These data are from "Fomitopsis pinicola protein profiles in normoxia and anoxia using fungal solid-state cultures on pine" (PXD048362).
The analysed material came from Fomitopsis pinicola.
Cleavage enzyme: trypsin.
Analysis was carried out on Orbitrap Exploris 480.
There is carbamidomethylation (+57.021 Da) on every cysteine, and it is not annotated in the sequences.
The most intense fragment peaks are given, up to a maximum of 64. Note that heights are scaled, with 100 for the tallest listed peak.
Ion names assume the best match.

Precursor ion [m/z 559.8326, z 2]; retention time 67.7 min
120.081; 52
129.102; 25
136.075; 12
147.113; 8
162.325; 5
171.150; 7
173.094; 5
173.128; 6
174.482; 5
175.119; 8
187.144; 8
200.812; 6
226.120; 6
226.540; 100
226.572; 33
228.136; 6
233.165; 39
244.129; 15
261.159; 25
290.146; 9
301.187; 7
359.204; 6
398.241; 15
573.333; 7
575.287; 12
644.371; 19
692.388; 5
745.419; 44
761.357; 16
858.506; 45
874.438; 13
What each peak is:
120.081 → immonium F
175.119 → y1
233.165 → a2
261.159 → b2
359.204 → y3
573.333 → y5
644.371 → y6
745.419 → y7
858.506 → y8
What it could be:
* FLLTATLSPR [confident, 99%]
Monoisotopic mass: 1117.6495 Da | Bond coverage: 6 of 9 | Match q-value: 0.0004 | Order taken from the database: F1-L2, T6-L7, S8-P9